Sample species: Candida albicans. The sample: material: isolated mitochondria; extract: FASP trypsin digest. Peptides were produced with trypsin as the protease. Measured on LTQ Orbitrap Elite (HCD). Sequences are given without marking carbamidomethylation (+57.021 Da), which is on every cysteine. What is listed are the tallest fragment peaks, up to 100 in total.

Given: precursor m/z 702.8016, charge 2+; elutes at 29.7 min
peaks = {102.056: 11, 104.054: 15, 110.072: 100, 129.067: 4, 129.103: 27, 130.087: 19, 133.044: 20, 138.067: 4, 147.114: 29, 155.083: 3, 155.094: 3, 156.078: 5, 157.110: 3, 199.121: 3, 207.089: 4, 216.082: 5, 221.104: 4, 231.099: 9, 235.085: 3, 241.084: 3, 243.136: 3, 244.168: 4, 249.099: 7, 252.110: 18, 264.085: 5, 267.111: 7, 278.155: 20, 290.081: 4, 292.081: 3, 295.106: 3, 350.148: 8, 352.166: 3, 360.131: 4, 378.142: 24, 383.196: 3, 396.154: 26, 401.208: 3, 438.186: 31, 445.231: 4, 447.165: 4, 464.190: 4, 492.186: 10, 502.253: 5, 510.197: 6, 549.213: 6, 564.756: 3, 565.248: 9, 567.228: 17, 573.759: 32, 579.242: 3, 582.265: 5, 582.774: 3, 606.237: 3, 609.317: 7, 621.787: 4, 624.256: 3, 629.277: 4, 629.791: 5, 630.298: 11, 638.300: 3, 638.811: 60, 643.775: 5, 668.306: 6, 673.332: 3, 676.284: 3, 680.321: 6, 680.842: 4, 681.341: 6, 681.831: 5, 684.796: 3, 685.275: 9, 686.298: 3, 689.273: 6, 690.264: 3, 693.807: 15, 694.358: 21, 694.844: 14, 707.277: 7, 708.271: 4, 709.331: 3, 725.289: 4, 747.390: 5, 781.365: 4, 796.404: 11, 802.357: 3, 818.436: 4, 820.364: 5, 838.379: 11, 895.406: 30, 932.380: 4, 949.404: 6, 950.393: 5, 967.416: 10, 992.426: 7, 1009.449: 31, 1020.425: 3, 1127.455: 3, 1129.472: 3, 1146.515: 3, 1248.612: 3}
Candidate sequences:
- EEHNGGTLECMK (prob. 99%)
Mods: only the fixed ones | Chemical formula: C55H89N17O22S2 | Monoisotopic mass: 1403.5809 Da | Precursor error: +5.5 ppm | Explained intensity: 64% | Backbone bonds with an ion: 9 of 11 | Organism: Candida albicans | Precursor neutral mass: 1403.589 Da | Order not shown by the fragments: none
Ion assignments: 110.072 -> imm. H | 573.759 -> y10++ | 1009.449 -> y9 | 438.186 -> y3 | 895.406 -> y8 | 147.114 -> y1 | 129.103 -> y1-H2O | 396.154 -> b3 | 378.142 -> b3-H2O | 133.044 -> imm. C(cam) | 278.155 -> y2 | 130.087 -> y1-NH3 | 252.110 -> internal-HN | 567.228 -> y4 | 104.054 -> imm. M | 838.379 -> b8 | 102.056 -> a1 | 967.416 -> b9 | 492.186 -> b4-H2O | 565.248 -> y10-NH3++ | 231.099 -> a2 | 267.111 -> internal-EH | 707.277 -> b7-H2O | 992.426 -> y9-NH3 | 249.099 -> internal-EH-H2O | 549.213 -> b5-H2O | 949.404 -> b9-H2O | 510.197 -> b4 | 680.321 -> y5 | 820.364 -> b8-H2O | 264.085 -> internal-CM-CO | 950.393 -> b9-NH3 | 725.289 -> b7 | 781.365 -> y6 | 290.081 -> internal-EC | 629.277 -> y11-H2O++ | 1127.455 -> b10 | 1129.472 -> y10-NH3 | 1146.515 -> y10 | 243.136 -> internal-LE | 564.756 -> y10-H2O++ | 292.081 -> internal-CM | 241.084 -> b2-H2O | 401.208 -> internal-GTLE